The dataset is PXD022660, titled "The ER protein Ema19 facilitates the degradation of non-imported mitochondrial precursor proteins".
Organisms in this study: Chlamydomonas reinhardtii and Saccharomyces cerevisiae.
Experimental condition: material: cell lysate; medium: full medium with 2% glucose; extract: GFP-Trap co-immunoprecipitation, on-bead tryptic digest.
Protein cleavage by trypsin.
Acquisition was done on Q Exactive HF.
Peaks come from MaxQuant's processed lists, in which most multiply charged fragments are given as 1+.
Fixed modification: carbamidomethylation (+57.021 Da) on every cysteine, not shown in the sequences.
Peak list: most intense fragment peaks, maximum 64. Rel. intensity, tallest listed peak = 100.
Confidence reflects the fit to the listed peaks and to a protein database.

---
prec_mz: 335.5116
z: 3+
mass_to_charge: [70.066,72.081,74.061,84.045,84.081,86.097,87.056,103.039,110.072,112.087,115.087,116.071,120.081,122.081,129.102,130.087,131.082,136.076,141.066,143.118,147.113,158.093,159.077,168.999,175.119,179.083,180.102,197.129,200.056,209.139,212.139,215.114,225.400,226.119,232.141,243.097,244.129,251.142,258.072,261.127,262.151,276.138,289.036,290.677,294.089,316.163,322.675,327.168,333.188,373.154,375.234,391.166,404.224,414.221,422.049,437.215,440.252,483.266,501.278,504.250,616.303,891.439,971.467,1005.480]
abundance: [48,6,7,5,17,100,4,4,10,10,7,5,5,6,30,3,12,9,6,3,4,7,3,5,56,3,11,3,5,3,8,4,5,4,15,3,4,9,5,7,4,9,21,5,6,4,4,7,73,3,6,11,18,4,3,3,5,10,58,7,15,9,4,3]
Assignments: 70.066 -> immonium P, 74.061 -> immonium T, 84.081 -> immonium K-NH3, 86.097 -> immonium L/I, 112.087 -> immonium R-NH3, 131.082 -> internal-TG-CO, 141.066 -> internal-TG-H2O, 158.093 -> y1-NH3, 159.077 -> internal-TG, 175.119 -> y1, 197.129 -> b2-CH4SO, 215.114 -> y2-NH3, 232.141 -> y2, 244.129 -> internal-KD, 251.142 -> y5 2+, 261.127 -> b2, 276.138 -> internal-M[+15.9949]K, 316.163 -> y3-NH3, 327.168 -> internal-PATG, 333.188 -> y3, 391.166 -> internal-M[+15.9949]KD, 404.224 -> y4, 437.215 -> y8-H2O 2+, 440.252 -> b4-CH4SO, 483.266 -> y5-H2O, 501.278 -> y5, 504.250 -> b4, 616.303 -> y6, 891.439 -> y8
Best hit: IM[+15.9949]KDPATGR
Assignment confidence: firm, 99%
Mods: oxidation on M2; Elemental formula: C41H73N13O14S; Monoisotopic mass: 1003.5121 Da; Cleavages seen: 8 of 8; Protein: Nuclear polyadenylated RNA-binding protein 4 (HRP1, Q99383); Position in protein: 190-198; Precursor neutral mass: 1003.513 Da; Residues whose order the peaks leave open: none